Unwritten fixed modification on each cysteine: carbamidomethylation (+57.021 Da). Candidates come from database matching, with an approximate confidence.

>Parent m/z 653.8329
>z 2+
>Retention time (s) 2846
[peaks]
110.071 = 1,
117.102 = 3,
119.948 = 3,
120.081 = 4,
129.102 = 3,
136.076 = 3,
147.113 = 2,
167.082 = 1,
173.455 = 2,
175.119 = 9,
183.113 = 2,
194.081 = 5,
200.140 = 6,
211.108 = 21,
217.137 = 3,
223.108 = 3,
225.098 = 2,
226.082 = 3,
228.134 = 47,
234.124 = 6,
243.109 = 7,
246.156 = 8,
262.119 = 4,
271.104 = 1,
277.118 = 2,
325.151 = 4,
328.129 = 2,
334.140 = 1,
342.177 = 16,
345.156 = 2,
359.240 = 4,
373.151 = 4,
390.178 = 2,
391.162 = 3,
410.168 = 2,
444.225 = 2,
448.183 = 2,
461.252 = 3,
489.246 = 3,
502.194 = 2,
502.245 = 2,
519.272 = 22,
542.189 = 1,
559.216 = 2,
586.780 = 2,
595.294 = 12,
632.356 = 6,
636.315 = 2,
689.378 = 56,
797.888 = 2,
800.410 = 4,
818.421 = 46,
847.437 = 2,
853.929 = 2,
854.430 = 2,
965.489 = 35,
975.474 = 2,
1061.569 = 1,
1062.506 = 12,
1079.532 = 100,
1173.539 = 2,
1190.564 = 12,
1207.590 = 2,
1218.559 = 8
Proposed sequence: VQNFEGICIAR (0.99)
Modified residues: only the fixed ones
Chemical formula: C56H91N17O17S
Monoisotopic mass: 1305.6500 Da
Mass error: +1.0 ppm
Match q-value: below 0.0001
Fragment assignments: 1079.532 y9, 689.378 y6, 228.134 b2, 818.421 y7, 965.489 y8, 519.272 y4, 211.108 b2-NH3, 342.177 b3, 595.294 y10-H2O++, 1062.506 y9-NH3, 1190.564 y10-NH3, 175.119 y1, 246.156 y2, 243.109 internal-QN, 632.356 y5, 200.140 a2, 234.124 internal-NF-CO, 373.151 internal-NFE-H2O, 262.119 internal-NF, 359.240 y3, 120.081 imm F, 325.151 b3-NH3, 800.410 y7-H2O, 489.246 b4, 461.252 a4, 391.162 internal-NFE, 390.178 internal-QNF, 277.118 internal-FE, 502.245 y4-NH3, 444.225 internal-GICI, 1207.590 y10, 448.183 internal-NFEG, 334.140 internal-FEG

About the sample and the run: Organisms in this study: Sulfurospirillum multivorans and Sulfurospirillum cavolei NBRC 109482. Experimental condition: material: cells; extract: crude extract, short SDS gel cleanup. Protease for the digest: trypsin. Instrument = Orbitrap Fusion; fragmentation = HCD.